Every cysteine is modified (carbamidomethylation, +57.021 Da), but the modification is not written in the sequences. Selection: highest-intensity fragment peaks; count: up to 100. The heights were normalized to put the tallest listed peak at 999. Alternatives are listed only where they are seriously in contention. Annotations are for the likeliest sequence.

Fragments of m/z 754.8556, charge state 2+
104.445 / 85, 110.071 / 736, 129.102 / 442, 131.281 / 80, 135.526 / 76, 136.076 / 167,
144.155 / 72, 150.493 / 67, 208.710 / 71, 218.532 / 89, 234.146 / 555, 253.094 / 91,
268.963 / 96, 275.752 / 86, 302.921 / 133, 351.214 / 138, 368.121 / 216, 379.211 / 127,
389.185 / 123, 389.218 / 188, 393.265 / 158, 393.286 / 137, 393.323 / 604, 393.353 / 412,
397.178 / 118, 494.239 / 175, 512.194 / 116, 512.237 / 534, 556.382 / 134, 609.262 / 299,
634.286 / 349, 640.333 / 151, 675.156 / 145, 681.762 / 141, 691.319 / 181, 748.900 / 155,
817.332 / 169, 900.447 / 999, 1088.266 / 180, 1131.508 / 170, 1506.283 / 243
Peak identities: 110.071: immonium H, 129.102: y1-H2O, 136.076: immonium Y, 234.146: y2, 253.094: internal-HD, 351.214: a4, 368.121: internal-HDD, 379.211: b4, 389.218: internal-PYK, 494.239: b5, 512.237: y4, 609.262: b6, 634.286: y10 2+, 640.333: y5, 900.447: y7
What it could be: {"GAIHDDPYKYDSK": "99%"}
Modifications: none
Chemical formula: C67H97N17O23
Calculated mass: 1507.6943 Da
Mass error: +1.5 ppm
Explained intensity: 56%
Cleavages seen: 7 of 12
Observed mass: 1507.697 Da
Order not fixed by the main ion series: G1-I3, P7-Y8, Y10-D11, S12-K13

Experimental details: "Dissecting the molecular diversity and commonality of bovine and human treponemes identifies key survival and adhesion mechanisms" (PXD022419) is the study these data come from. Conditions of this sample: organism: Treponema phagedenis; material: cell pellet. Protease used: trypsin. Analysis was carried out on Q Exactive.